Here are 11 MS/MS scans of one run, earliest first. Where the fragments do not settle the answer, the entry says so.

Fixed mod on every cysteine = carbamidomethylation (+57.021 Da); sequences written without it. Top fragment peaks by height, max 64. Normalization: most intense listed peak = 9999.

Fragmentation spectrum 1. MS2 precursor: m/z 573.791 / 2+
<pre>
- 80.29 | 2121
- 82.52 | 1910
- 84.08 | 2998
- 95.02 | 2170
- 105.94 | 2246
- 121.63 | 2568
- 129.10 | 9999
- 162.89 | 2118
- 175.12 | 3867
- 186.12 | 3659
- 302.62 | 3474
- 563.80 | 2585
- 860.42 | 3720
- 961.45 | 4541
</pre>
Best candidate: GKTDEQALER, 0.90
Fragment annotation:
<pre>
- 80.29 | 2121 ?
- 82.52 | 1910 ?
- 84.08 | 2998 K-NH3 immonium
- 95.02 | 2170 ?
- 105.94 | 2246 ?
- 121.63 | 2568 ?
- 129.10 | 9999 ?
- 162.89 | 2118 ?
- 175.12 | 3867 y1
- 186.12 | 3659 b2
- 302.62 | 3474 ?
- 563.80 | 2585 ?
- 860.42 | 3720 y7
- 961.45 | 4541 y8
</pre>

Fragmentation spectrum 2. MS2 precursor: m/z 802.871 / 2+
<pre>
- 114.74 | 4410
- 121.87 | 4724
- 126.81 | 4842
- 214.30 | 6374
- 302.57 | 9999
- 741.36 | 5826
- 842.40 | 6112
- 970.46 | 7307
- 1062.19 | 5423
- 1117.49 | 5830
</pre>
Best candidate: ASDTLM[+15.9949]GATSQDVHR, 0.90
Fragment annotation:
<pre>
- 114.74 | 4410 ?
- 121.87 | 4724 ?
- 126.81 | 4842 ?
- 214.30 | 6374 ?
- 302.57 | 9999 ?
- 741.36 | 5826 y6
- 842.40 | 6112 y7
- 970.46 | 7307 y9
- 1062.19 | 5423 ?
- 1117.49 | 5830 y10
</pre>

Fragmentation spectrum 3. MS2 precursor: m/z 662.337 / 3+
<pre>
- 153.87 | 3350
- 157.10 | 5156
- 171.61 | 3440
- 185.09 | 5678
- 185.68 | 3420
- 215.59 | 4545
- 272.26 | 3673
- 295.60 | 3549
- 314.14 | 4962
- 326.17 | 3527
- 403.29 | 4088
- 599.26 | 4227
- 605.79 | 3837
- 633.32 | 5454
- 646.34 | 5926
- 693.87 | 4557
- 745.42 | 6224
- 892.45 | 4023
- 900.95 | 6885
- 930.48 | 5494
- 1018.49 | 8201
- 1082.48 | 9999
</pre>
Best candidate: SPEEGVKEQAGQVEDKVR, 0.90
Fragment annotation:
<pre>
- 153.87 | 3350 ?
- 157.10 | 5156 a2
- 171.61 | 3440 ?
- 185.09 | 5678 b2
- 185.68 | 3420 ?
- 215.59 | 4545 ?
- 272.26 | 3673 ?
- 295.60 | 3549 ?
- 314.14 | 4962 b3
- 326.17 | 3527 ?
- 403.29 | 4088 ?
- 599.26 | 4227 b6
- 605.79 | 3837 ?
- 633.32 | 5454 y17+++
- 646.34 | 5926 y5
- 693.87 | 4557 y12++
- 745.42 | 6224 y6
- 892.45 | 4023 y16-NH3++
- 900.95 | 6885 y16++
- 930.48 | 5494 y8
- 1018.49 | 8201 ?
- 1082.48 | 9999 ?
</pre>

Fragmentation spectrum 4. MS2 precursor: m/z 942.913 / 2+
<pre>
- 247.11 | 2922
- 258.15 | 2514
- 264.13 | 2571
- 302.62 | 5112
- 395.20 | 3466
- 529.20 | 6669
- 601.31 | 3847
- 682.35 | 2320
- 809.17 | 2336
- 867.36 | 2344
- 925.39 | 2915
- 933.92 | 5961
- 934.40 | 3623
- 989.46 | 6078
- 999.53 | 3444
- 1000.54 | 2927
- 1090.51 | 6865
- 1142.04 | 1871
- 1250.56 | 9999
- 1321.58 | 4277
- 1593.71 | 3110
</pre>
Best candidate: QYGNTACTGSYSTVGYR, 0.90
Fragment annotation:
<pre>
- 247.11 | 2922 ?
- 258.15 | 2514 internal TVG
- 264.13 | 2571 a2
- 302.62 | 5112 ?
- 395.20 | 3466 y3
- 529.20 | 6669 ?
- 601.31 | 3847 ?
- 682.35 | 2320 y6
- 809.17 | 2336 ?
- 867.36 | 2344 ?
- 925.39 | 2915 ?
- 933.92 | 5961 precursor-H2O++
- 934.40 | 3623 precursor-NH3++
- 989.46 | 6078 y9
- 999.53 | 3444 ?
- 1000.54 | 2927 ?
- 1090.51 | 6865 y10
- 1142.04 | 1871 ?
- 1250.56 | 9999 y11
- 1321.58 | 4277 y12
- 1593.71 | 3110 y15
</pre>

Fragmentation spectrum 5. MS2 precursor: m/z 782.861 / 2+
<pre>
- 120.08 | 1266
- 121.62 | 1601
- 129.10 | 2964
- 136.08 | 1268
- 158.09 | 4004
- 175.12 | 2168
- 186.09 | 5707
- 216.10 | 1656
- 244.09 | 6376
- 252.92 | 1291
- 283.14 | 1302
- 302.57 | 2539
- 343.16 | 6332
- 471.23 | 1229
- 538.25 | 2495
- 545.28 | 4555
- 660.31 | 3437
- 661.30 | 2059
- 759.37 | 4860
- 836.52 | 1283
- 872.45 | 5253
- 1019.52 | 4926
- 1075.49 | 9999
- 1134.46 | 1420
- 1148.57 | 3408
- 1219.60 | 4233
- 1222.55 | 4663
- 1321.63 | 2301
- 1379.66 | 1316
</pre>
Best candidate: NEVFPGQEFNNNR, 0.90
Fragment annotation:
<pre>
- 120.08 | 1266 F immonium
- 121.62 | 1601 ?
- 129.10 | 2964 ?
- 136.08 | 1268 ?
- 158.09 | 4004 y1-NH3
- 175.12 | 2168 y1
- 186.09 | 5707 ?
- 216.10 | 1656 a2
- 244.09 | 6376 b2
- 252.92 | 1291 ?
- 283.14 | 1302 internal PGQ
- 302.57 | 2539 ?
- 343.16 | 6332 b3
- 471.23 | 1229 ?
- 538.25 | 2495 y9++
- 545.28 | 4555 ?
- 660.31 | 3437 ?
- 661.30 | 2059 ?
- 759.37 | 4860 ?
- 836.52 | 1283 ?
- 872.45 | 5253 ?
- 1019.52 | 4926 ?
- 1075.49 | 9999 y9
- 1134.46 | 1420 ?
- 1148.57 | 3408 ?
- 1219.60 | 4233 ?
- 1222.55 | 4663 y10
- 1321.63 | 2301 y11
- 1379.66 | 1316 ?
</pre>
Likely co-fragmented peptide: NAGTAEFLVDQQNR (2+, m/z 781.88): 186.09 = b2, 545.28 = y4, 660.31 = y5, 759.37 = y6, 872.45 = y7, 1019.52 = y8, 1148.57 = y9, 1219.60 = y10

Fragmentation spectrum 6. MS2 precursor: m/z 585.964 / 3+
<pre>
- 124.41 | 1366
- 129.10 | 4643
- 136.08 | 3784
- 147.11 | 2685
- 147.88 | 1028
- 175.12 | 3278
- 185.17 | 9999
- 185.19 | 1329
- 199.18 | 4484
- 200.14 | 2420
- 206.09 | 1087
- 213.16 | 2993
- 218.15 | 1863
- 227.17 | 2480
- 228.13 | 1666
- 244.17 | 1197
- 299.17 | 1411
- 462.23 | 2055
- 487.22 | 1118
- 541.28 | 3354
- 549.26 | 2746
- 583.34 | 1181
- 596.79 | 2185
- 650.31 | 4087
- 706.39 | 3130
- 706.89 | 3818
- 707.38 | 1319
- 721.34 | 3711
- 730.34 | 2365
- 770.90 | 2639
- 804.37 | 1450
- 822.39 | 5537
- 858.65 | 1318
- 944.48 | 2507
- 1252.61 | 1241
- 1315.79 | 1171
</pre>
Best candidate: ILYDTNTLTATSTGER, 0.90
Fragment annotation:
<pre>
- 124.41 | 1366 ?
- 129.10 | 4643 ?
- 136.08 | 3784 Y immonium
- 147.11 | 2685 ?
- 147.88 | 1028 ?
- 175.12 | 3278 y1
- 185.17 | 9999 ?
- 185.19 | 1329 ?
- 199.18 | 4484 a2
- 200.14 | 2420 ?
- 206.09 | 1087 ?
- 213.16 | 2993 ?
- 218.15 | 1863 ?
- 227.17 | 2480 b2
- 228.13 | 1666 ?
- 244.17 | 1197 ?
- 299.17 | 1411 ?
- 462.23 | 2055 y4
- 487.22 | 1118 ?
- 541.28 | 3354 ?
- 549.26 | 2746 y5
- 583.34 | 1181 ?
- 596.79 | 2185 ?
- 650.31 | 4087 y6
- 706.39 | 3130 ?
- 706.89 | 3818 ?
- 707.38 | 1319 ?
- 721.34 | 3711 y7
- 730.34 | 2365 ?
- 770.90 | 2639 ?
- 804.37 | 1450 ?
- 822.39 | 5537 y8
- 858.65 | 1318 ?
- 944.48 | 2507 ?
- 1252.61 | 1241 ?
- 1315.79 | 1171 ?
</pre>

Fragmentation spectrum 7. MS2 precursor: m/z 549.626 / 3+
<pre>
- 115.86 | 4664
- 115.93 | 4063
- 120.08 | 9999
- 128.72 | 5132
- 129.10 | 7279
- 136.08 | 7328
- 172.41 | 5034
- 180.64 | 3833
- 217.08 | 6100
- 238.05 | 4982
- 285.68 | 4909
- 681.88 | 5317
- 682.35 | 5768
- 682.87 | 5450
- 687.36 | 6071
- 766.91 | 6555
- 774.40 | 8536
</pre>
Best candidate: SEVFPTIVSPSDQLK, 0.60
Fragment annotation:
<pre>
- 115.86 | 4664 ?
- 115.93 | 4063 ?
- 120.08 | 9999 F immonium
- 128.72 | 5132 ?
- 129.10 | 7279 y1-H2O
- 136.08 | 7328 ?
- 172.41 | 5034 ?
- 180.64 | 3833 ?
- 217.08 | 6100 b2
- 238.05 | 4982 ?
- 285.68 | 4909 ?
- 681.88 | 5317 ?
- 682.35 | 5768 ?
- 682.87 | 5450 ?
- 687.36 | 6071 y6
- 766.91 | 6555 ?
- 774.40 | 8536 b7
</pre>

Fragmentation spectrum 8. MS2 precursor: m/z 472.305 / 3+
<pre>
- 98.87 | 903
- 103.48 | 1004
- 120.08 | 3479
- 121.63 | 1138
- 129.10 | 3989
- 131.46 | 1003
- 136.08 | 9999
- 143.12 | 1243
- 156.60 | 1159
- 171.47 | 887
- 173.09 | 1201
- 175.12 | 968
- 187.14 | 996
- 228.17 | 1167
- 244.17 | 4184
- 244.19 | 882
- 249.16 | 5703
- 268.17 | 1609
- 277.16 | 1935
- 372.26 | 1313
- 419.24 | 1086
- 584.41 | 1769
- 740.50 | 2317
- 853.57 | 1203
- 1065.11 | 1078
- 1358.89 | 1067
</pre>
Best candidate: YLLTALGVLVKPK, 0.99
Fragment annotation:
<pre>
- 98.87 | 903 ?
- 103.48 | 1004 ?
- 120.08 | 3479 ?
- 121.63 | 1138 ?
- 129.10 | 3989 y1-H2O
- 131.46 | 1003 ?
- 136.08 | 9999 Y immonium
- 143.12 | 1243 ?
- 156.60 | 1159 ?
- 171.47 | 887 ?
- 173.09 | 1201 internal TA
- 175.12 | 968 ?
- 187.14 | 996 ?
- 228.17 | 1167 internal VK
- 244.17 | 4184 y2
- 244.19 | 882 ?
- 249.16 | 5703 a2
- 268.17 | 1609 ?
- 277.16 | 1935 b2
- 372.26 | 1313 y3
- 419.24 | 1086 ?
- 584.41 | 1769 y5
- 740.50 | 2317 y7
- 853.57 | 1203 y8
- 1065.11 | 1078 ?
- 1358.89 | 1067 ?
</pre>

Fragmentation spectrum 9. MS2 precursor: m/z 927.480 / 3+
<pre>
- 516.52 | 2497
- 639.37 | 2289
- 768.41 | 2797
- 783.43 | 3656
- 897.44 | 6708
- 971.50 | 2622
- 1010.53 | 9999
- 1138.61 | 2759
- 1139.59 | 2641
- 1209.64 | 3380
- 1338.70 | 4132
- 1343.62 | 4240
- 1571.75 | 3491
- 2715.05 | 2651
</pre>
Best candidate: LREVGVETSQEDVEAKLEEFGFLR, 0.90
Fragment annotation:
<pre>
- 516.52 | 2497 ?
- 639.37 | 2289 y5
- 768.41 | 2797 y6
- 783.43 | 3656 b7
- 897.44 | 6708 y7
- 971.50 | 2622 b9
- 1010.53 | 9999 y8
- 1138.61 | 2759 y9
- 1139.59 | 2641 ?
- 1209.64 | 3380 y10
- 1338.70 | 4132 y11
- 1343.62 | 4240 b12
- 1571.75 | 3491 b14
- 2715.05 | 2651 ?
</pre>

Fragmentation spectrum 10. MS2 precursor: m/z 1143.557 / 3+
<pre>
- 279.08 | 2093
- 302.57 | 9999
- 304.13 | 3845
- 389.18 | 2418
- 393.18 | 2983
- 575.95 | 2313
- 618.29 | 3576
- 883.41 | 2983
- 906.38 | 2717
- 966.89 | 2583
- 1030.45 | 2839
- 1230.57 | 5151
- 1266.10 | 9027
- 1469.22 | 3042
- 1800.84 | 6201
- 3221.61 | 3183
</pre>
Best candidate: YSAAVGYSVPQYSAAITAGNNLTVFSASYYHR, 0.60
Fragment annotation:
<pre>
- 279.08 | 2093 ?
- 302.57 | 9999 ?
- 304.13 | 3845 b3-H2O
- 389.18 | 2418 ?
- 393.18 | 2983 b4
- 575.95 | 2313 ?
- 618.29 | 3576 ?
- 883.41 | 2983 y7
- 906.38 | 2717 ?
- 966.89 | 2583 ?
- 1030.45 | 2839 y8
- 1230.57 | 5151 y10
- 1266.10 | 9027 y23++
- 1469.22 | 3042 y27++
- 1800.84 | 6201 y16
- 3221.61 | 3183 ?
</pre>

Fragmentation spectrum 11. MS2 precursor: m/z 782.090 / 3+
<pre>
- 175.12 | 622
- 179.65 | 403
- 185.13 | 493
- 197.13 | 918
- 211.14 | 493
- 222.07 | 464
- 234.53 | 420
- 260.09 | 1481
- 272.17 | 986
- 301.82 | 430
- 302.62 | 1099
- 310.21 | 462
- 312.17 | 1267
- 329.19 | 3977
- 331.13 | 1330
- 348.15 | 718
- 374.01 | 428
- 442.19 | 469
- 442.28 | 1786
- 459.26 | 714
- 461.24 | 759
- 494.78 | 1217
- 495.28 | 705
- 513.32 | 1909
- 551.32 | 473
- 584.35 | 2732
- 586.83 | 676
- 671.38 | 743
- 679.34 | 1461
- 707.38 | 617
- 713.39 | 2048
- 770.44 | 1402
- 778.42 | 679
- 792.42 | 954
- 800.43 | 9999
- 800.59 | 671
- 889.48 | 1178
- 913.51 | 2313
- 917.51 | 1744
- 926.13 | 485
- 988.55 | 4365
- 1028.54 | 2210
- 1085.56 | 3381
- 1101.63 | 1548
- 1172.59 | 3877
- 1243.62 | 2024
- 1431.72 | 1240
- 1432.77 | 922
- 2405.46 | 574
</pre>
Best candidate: VPIPSYLFALASGDISEAAIGPR, 0.99
Fragment annotation:
<pre>
- 175.12 | 622 y1
- 179.65 | 403 ?
- 185.13 | 493 internal AL
- 197.13 | 918 b2
- 211.14 | 493 internal PI
- 222.07 | 464 ?
- 234.53 | 420 ?
- 260.09 | 1481 internal SGD
- 272.17 | 986 y2
- 301.82 | 430 ?
- 302.62 | 1099 ?
- 310.21 | 462 b3
- 312.17 | 1267 y3-NH3
- 329.19 | 3977 y3
- 331.13 | 1330 internal ASGD
- 348.15 | 718 internal PSY
- 374.01 | 428 ?
- 442.19 | 469 ?
- 442.28 | 1786 y4
- 459.26 | 714 ?
- 461.24 | 759 internal IPSY
- 494.78 | 1217 ?
- 495.28 | 705 ?
- 513.32 | 1909 y5
- 551.32 | 473 ?
- 584.35 | 2732 y6
- 586.83 | 676 ?
- 671.38 | 743 internal PIPSYL
- 679.34 | 1461 internal PSYLFA
- 707.38 | 617 ?
- 713.39 | 2048 y7
- 770.44 | 1402 b7
- 778.42 | 679 ?
- 792.42 | 954 ?
- 800.43 | 9999 y8
- 800.59 | 671 ?
- 889.48 | 1178 ?
- 913.51 | 2313 y9
- 917.51 | 1744 b8
- 926.13 | 485 ?
- 988.55 | 4365 b9
- 1028.54 | 2210 y10
- 1085.56 | 3381 y11
- 1101.63 | 1548 b10
- 1172.59 | 3877 y12
- 1243.62 | 2024 y13
- 1431.72 | 1240 ?
- 1432.77 | 922 ?
- 2405.46 | 574 ?
</pre>

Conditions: Taxonomy: Aspergillus brasiliensis CBS 101740. Recorded for this sample: strain: CBS 101740; material: conidia; treatment: untreated control; dose: 0 J/cm2. Digestion: trypsin. Data acquired on Q Exactive HF.